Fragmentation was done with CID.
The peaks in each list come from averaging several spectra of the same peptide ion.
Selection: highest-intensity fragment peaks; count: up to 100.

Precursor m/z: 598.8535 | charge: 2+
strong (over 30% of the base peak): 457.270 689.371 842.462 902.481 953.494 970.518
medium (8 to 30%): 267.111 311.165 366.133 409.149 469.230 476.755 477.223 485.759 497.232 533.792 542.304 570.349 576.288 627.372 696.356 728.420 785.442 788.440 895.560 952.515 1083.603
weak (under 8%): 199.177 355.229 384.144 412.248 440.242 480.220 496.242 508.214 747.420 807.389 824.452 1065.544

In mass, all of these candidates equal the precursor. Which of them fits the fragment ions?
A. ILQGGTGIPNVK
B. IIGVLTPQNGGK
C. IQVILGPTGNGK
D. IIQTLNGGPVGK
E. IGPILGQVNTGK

Pick A, ILQGGTGIPNVK.

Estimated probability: 0.99
Peak assignments:
457.27  y4
570.35  y5
627.37  y6
728.42  y7
785.44  y8
842.46  y9
970.52  y10
485.76  y10 2+
1083.60  y11
542.30  y11 2+
355.23  b3
412.25  b4
440.24  y4-NH3
824.45  y9-H2O
952.52  y10-H2O
953.49  y10-NH3
476.76  y10-H2O 2+
533.79  y11-NH3 2+
199.18  a2
311.17  internal PNV